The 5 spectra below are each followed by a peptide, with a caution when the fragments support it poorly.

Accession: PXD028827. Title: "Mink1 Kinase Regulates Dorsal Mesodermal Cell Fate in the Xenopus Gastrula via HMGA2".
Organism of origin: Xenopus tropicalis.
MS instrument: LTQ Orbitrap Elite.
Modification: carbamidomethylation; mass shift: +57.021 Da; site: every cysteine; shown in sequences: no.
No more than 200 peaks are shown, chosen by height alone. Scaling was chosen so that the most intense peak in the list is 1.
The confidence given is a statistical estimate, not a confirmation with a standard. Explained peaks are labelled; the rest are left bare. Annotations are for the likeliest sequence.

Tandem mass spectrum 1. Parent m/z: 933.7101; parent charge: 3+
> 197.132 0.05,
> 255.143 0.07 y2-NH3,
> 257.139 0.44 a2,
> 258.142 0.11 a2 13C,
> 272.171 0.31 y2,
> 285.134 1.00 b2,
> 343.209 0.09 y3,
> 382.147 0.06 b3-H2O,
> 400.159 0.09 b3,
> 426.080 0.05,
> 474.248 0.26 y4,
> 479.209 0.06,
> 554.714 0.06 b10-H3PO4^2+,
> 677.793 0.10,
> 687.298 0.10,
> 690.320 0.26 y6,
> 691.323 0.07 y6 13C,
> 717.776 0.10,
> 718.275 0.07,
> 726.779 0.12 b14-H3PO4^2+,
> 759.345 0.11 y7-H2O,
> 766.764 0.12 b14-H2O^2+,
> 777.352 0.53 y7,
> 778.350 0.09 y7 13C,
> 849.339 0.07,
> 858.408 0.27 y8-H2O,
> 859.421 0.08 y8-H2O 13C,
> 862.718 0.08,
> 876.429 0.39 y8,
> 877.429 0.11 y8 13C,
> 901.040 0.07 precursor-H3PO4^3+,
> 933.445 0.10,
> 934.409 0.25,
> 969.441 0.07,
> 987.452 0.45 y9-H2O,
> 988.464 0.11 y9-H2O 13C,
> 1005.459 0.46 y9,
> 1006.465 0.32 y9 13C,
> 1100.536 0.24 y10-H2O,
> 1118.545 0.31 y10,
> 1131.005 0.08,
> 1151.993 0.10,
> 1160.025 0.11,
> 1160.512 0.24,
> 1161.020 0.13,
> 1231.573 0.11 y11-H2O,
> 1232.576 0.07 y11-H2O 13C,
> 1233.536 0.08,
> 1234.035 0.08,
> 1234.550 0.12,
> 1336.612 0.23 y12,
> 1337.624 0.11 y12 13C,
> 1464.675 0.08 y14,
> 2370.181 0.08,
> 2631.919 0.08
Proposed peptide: HFDS[Phospho]TGRSS[Phospho]AEGASMIEVSSEMAPR 0.25; HFDS[Phospho]TGRS[Phospho]SAEGASMIEVSSEMAPR 0.25; HFDSTGRS[Phospho]S[Phospho]AEGASMIEVSSEMAPR 0.15; HFDS[Phospho]T[Phospho]GRSSAEGASMIEVSSEMAPR 0.10

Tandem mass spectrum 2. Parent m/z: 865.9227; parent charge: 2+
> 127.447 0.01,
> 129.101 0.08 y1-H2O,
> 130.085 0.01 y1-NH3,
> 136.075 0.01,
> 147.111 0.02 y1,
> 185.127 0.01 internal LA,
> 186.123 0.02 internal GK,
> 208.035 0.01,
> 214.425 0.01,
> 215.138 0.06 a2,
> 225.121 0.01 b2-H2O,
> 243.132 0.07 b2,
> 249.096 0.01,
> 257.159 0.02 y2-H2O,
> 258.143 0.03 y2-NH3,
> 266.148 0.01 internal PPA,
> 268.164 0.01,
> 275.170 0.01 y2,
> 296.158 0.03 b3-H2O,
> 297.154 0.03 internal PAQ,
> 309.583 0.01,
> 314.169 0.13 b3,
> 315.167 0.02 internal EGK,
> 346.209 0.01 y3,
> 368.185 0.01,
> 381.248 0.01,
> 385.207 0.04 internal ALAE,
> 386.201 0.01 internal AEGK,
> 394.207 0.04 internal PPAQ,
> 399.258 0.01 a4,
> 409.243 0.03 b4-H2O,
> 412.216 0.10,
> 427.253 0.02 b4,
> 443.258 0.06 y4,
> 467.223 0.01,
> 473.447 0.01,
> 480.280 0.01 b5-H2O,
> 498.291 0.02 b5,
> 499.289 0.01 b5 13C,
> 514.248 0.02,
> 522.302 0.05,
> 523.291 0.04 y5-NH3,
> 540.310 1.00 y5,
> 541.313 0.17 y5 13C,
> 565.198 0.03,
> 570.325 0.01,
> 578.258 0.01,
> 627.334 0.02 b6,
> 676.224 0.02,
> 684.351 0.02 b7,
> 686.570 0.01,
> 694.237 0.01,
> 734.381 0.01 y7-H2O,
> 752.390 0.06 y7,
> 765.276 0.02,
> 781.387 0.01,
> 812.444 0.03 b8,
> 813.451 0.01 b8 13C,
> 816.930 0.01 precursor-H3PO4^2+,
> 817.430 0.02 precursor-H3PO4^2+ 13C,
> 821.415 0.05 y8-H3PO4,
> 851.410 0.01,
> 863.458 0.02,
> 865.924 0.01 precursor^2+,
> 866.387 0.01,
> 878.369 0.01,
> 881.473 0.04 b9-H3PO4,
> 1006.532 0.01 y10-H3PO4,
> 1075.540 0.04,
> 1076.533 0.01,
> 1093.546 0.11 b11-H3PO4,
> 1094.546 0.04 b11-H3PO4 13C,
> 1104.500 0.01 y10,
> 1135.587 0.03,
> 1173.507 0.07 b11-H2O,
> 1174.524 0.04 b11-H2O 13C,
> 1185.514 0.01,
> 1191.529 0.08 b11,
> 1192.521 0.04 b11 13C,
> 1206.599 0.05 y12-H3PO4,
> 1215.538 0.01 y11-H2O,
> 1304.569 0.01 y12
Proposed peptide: ELALAEGKS[Phospho]PDPPAQK 0.99

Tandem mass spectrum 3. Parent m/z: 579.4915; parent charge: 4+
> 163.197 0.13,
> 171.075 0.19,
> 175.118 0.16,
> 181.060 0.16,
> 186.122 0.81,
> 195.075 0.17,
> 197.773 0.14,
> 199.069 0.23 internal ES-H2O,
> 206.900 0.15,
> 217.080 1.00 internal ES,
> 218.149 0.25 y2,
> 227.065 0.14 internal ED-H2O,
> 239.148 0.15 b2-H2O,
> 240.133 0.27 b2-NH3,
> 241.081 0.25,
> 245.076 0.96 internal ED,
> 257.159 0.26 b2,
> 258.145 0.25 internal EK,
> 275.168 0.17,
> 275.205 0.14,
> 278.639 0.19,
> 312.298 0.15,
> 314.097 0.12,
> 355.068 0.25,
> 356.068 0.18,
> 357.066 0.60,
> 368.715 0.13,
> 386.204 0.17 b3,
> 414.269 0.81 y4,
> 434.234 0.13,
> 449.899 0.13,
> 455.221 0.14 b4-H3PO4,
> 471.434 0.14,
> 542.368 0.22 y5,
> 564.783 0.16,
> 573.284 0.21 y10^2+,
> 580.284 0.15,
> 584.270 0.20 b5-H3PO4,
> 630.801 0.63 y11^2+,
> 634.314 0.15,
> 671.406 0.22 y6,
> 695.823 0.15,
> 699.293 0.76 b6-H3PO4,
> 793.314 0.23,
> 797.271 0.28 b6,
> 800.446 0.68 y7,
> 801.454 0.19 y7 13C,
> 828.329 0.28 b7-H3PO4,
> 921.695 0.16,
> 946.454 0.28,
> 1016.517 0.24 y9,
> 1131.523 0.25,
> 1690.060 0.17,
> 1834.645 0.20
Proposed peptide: KQES[Phospho]EDEEDESEEEKPVAK 0.99

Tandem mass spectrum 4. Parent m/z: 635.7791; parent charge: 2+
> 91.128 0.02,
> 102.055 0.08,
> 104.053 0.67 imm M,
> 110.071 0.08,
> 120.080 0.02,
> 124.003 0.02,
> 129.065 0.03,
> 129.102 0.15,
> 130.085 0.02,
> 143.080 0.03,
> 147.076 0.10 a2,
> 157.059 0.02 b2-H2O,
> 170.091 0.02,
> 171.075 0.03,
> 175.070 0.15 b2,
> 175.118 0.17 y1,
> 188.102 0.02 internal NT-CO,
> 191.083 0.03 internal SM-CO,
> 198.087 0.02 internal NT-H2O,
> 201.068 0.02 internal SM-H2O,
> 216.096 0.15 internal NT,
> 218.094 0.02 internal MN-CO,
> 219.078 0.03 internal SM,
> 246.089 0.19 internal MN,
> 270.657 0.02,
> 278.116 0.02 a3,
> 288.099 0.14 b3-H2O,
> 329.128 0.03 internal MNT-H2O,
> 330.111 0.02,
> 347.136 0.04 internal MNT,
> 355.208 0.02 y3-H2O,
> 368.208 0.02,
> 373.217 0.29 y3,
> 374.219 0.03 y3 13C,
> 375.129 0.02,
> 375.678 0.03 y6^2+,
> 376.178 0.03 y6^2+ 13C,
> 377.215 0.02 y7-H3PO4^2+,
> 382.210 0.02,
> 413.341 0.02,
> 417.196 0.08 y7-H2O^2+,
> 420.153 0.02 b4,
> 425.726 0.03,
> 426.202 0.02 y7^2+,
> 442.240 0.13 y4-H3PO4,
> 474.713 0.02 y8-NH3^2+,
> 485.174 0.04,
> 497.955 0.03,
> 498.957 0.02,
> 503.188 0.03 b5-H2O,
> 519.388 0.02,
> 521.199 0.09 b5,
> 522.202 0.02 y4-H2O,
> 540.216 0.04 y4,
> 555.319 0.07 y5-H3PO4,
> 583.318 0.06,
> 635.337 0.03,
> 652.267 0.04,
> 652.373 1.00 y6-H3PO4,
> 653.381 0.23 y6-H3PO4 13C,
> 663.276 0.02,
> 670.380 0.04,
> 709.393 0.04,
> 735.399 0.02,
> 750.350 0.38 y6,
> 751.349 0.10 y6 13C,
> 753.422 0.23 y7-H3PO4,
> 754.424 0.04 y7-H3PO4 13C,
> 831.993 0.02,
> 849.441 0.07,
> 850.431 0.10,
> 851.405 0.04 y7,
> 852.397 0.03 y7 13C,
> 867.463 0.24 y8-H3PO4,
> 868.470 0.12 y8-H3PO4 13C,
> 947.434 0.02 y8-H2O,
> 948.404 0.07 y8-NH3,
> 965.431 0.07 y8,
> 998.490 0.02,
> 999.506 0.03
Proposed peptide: SSMNTPLS[Phospho]PTR 0.98

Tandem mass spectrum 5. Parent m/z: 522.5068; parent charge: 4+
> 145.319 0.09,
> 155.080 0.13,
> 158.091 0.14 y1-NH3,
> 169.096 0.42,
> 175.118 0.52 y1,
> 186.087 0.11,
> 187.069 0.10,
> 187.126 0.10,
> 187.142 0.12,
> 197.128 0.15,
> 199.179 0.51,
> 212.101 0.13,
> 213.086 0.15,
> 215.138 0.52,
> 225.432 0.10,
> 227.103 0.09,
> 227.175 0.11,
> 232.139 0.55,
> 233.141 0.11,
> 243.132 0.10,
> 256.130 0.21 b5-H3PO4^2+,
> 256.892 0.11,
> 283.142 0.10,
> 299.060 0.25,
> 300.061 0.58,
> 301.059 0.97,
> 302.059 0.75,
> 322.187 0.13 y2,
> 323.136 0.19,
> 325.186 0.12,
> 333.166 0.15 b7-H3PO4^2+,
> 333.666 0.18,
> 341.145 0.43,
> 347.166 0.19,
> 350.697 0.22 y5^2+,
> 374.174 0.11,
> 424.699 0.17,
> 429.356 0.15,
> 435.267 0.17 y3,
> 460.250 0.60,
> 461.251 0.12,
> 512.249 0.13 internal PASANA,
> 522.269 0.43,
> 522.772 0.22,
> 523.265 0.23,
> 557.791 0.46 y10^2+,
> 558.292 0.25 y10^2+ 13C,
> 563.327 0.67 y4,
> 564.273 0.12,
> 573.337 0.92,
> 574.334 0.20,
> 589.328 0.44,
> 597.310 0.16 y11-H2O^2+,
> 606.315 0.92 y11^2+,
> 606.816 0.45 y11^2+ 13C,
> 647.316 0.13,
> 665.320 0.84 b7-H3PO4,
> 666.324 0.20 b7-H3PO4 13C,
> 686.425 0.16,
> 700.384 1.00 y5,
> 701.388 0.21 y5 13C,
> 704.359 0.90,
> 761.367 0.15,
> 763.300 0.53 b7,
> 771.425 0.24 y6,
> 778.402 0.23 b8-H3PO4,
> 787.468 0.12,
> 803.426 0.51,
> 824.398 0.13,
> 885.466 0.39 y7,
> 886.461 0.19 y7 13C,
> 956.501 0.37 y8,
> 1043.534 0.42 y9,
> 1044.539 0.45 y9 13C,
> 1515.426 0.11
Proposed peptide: TPKDS[Phospho]PGIPASANAHQLFR 0.80; T[Phospho]PKDSPGIPASANAHQLFR 0.20